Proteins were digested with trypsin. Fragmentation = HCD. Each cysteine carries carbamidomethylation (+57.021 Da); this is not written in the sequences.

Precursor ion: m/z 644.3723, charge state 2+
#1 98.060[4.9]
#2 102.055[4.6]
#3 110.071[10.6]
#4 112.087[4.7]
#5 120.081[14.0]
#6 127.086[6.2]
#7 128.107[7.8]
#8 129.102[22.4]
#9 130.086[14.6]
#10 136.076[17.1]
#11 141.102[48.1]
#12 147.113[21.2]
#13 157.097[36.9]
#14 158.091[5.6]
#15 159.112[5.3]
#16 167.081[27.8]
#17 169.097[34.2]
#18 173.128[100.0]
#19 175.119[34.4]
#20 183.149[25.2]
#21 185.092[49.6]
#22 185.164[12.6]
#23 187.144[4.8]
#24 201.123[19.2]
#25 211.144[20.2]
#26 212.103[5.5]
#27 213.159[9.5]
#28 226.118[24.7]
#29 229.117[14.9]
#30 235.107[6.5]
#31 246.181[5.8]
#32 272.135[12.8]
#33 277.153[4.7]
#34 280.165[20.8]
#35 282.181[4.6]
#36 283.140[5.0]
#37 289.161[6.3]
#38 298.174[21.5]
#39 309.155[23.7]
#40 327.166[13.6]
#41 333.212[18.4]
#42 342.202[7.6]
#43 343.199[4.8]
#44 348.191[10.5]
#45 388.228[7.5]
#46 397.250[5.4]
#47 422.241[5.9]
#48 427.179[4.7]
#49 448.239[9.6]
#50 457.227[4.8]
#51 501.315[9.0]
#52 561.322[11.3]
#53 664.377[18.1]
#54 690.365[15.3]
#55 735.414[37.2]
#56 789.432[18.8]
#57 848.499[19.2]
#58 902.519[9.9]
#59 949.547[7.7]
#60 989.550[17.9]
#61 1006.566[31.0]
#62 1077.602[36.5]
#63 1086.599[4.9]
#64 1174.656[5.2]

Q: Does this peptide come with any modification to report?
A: No, none to report.

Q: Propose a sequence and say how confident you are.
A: LPAGTIAYLVNR
Assignment confidence: secure

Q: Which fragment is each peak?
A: 112.087 immonium R-NH3; 136.076 immonium Y; 158.091 y1-NH3; 175.119 y1; 183.149 a2; 211.144 b2; 226.118 int. PAG; 272.135 y2-NH3; 282.181 b3; 289.161 y2; 327.166 int. PAGT; 343.199 int. AGTI; 348.191 int. IAY; 388.228 y3; 422.241 b5-H2O; 501.315 y4; 664.377 y5; 735.414 y6; 848.499 y7; 949.547 y8; 1006.566 y9; 1077.602 y10; 1174.656 y11
Probable co-eluting peptide: SIPSIVELDSVK (2+, m/z 643.86): 147.113 y1; 201.123 b2; 246.181 y2; 298.174 b3; 333.212 y3; 448.239 y4; 561.322 y5; 690.365 y6; 789.432 y7; 902.519 y8; 989.550 y9; 1086.599 y10